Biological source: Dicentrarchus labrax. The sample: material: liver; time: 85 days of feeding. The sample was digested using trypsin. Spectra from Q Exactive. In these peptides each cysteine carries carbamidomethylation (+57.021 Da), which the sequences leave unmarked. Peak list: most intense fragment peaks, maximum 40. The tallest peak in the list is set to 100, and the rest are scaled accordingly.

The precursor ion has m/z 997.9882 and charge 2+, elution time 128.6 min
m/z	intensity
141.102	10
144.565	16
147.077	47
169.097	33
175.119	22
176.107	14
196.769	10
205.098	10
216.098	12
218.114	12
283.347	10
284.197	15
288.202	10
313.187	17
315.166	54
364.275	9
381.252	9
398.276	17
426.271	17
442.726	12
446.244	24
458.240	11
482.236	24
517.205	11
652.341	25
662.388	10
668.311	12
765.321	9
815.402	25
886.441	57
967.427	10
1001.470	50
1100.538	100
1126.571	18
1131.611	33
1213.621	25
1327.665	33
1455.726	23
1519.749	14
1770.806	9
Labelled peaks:
175.119  y1
482.236  y4
652.341  y6
815.402  y7
886.441  y8
1001.470  y9
1100.538  y10
1213.621  y11
1327.665  y12
1455.726  y13
765.321  b7-17
205.098  int GF
315.166  int GIGS
Proposed peptide: FTSGFQNIVDAYGIGSYR (99%)
Mods: none
Chemical formula: C91H131N23O28
Error: +4.2 ppm
Cleavages seen: 10 of 17
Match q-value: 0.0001
Protein: V-type proton ATPase subunit a (atp6v0a1a, A0A8C4NTL9)
Residues: 370-387
Measured neutral mass: 1993.962 Da
Residues the ladder does not order: F1-F5, G13-I14, G15-Y17